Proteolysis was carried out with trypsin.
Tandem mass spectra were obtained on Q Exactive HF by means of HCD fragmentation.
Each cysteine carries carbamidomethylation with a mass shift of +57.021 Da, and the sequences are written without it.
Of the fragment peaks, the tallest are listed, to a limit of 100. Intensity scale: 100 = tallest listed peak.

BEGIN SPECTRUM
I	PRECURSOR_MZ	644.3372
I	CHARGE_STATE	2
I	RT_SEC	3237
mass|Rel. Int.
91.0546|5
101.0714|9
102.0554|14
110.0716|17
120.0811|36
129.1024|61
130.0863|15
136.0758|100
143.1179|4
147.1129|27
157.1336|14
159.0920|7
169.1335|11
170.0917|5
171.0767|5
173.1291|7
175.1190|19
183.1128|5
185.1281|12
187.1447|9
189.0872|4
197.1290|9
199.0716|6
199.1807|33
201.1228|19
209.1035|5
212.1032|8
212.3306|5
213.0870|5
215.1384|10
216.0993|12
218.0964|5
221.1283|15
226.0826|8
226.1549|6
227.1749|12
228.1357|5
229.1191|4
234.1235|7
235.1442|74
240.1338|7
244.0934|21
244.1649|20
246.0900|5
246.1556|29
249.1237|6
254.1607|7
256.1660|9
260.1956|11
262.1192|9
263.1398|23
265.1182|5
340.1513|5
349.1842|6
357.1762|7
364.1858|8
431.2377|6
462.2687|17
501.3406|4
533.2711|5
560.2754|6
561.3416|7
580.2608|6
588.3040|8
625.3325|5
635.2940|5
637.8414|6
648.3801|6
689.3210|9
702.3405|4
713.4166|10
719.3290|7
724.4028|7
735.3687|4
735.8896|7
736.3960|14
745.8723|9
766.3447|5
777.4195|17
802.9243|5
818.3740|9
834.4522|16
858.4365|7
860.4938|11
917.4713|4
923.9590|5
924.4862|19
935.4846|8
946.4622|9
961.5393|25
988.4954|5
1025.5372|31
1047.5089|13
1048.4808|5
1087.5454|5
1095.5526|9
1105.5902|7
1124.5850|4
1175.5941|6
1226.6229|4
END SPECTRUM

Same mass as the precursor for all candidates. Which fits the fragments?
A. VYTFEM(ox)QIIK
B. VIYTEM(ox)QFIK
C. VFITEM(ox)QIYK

A = VYTFEM(ox)QIIK.

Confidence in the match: very high, 99%
Assigned peaks:
136.0758: Imm-Y
235.1442: a2
129.1024: y1-H2O
120.0811: Imm-F
1025.5372: y8
147.1129: y1
961.5393: y8-CH4SO
263.1398: b2
924.4862: y7
777.4195: y6
130.0863: y1-NH3
102.0554: Imm-E
860.4938: y7-CH4SO
260.1956: y2
713.4166: y6-CH4SO
101.0714: Imm-Q
364.1858: b3
648.3801: y5
501.3406: y4